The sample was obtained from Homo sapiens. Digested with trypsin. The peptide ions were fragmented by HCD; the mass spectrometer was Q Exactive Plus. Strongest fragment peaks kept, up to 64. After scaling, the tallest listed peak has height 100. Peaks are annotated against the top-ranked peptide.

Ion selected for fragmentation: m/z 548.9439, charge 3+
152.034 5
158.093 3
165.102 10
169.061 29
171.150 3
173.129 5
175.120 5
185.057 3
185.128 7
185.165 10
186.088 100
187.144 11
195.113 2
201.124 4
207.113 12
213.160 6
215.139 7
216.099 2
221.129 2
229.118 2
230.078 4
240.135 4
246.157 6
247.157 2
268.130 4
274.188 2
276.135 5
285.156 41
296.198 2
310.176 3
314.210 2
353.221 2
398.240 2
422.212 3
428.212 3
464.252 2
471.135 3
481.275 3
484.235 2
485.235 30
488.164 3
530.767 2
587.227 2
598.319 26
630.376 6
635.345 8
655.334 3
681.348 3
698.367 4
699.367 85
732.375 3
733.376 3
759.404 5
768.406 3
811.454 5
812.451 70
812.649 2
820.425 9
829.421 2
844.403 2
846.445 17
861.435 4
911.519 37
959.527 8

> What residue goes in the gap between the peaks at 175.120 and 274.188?
Difference 99.068, in line with valine (V) (residue mass 99.068).

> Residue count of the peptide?
Number of residues: 13.

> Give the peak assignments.
175.120 -> y1 +R, 274.188 -> y2 +V, 630.376 -> y4 +NK(+114.04), 759.404 -> y5 +E, 846.445 -> y6 +S, 959.527 -> y7 +L, 230.078 -> b2 +DN, 488.164 -> b4 +EE, 587.227 -> b5 +V, 158.093 -> y1-NH3, 829.421 -> y6-NH3, 635.345 -> y10-NH3^2+, 699.367 -> y11-H2O^2+, 471.135 -> b4-NH3

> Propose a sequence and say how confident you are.
1) DNEEVVLSENK(+114.04)VR (prob. 99%)

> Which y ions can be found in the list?
y1, y2, y4, y5, y6 and y7.

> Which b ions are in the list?
b2, b4 and b5.

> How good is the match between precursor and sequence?
Error in ppm: -1.0 (calculated m/z 548.9444).

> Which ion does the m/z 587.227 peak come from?
That's b5 at m/z 587.227, in other words the first 5 residues (DNEEV), charge 1+.